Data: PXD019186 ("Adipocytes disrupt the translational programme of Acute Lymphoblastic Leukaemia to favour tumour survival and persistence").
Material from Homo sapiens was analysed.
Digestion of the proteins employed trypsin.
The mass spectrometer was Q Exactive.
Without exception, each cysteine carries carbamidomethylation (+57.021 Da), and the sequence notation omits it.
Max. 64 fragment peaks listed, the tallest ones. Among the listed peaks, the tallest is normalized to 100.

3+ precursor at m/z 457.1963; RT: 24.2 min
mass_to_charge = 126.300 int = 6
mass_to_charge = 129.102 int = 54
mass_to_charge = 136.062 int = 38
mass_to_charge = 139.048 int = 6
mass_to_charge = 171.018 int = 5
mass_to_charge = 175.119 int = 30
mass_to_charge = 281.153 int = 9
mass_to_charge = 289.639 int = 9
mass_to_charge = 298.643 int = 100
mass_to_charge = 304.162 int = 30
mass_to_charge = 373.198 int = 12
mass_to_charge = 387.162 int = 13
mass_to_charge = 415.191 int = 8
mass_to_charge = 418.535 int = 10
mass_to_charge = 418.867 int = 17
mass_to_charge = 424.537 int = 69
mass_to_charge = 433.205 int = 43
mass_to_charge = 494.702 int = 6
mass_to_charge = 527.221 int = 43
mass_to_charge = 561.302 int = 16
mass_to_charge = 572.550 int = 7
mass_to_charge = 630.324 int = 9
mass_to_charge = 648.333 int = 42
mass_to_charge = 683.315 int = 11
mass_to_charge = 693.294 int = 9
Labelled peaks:
* 175.119 = y1
* 304.162 = y2
* 433.205 = y3
* 561.302 = y4
* 281.153 = y4^2
* 648.333 = y5
* 373.198 = y6^2
* 387.162 = b3
* 415.191 = y3-18
* 630.324 = y5-18
* 527.221 = b5-98
* 424.537 = p-98^3
Matches: {"DRDAS[Phospho]PSKEER": "99%"}
PTMs: phosphorylation on S5
Chemical formula: C50H85N18O25P
Calculated mass: 1368.5671 Da
Precursor error: -0.0 ppm
Matched intensity: 54%
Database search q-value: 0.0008
Protein match: Probable ATP-dependent RNA helicase DDX23 (DDX23, Q9BUQ8)
Position in protein: 10-20
Organism: Homo sapiens
Measured neutral mass: 1368.567 Da